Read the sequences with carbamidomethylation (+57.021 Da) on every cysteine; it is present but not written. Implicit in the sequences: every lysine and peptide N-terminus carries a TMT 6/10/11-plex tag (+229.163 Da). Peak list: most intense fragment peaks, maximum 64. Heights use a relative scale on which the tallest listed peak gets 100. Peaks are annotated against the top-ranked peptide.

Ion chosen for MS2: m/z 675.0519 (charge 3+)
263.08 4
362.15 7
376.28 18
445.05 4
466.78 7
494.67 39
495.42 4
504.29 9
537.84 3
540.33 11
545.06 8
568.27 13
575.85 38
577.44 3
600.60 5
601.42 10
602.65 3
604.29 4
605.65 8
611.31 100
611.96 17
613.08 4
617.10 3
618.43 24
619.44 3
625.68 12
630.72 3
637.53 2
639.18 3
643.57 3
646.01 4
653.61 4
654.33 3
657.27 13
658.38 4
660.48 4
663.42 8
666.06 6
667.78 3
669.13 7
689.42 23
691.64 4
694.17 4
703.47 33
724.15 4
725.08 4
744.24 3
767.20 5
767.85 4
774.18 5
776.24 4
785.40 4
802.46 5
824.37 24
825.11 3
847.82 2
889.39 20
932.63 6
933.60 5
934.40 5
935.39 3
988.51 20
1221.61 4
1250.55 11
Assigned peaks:
* 376.28 = y1
* 504.29 = y2
* 618.43 = y3
* 689.42 = y4
* 802.46 = y5
* 932.63 = b6
* 540.33 = b7 2+
* 575.85 = b8 2+
* 1221.61 = b9
* 611.31 = b9 2+
* 703.47 = b11 2+
* 824.37 = b13 2+
* 601.42 = y3-NH3
* 619.44 = y3 isotope
* 933.60 = b6 isotope
Likeliest peptide: TTICQVFAALANQK
Confidence in the match: 90%
Molecular formula: C84[13C]8H153N21[15N]2O25S | Theoretical neutral mass: 2022.1338 Da | Share of listed intensity explained: 50% | Backbone bonds with an ion: 8 of 13 | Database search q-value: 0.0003 | Precursor neutral mass: 2022.134 Da

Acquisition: The sample material stems from Homo sapiens. Sample details: fraction: 18. Proteolysis: trypsin. Spectra were acquired by CID fragmentation; the instrument was Orbitrap Fusion Lumos. Fragments were measured at unit resolution, so match them within 0.5 m/z.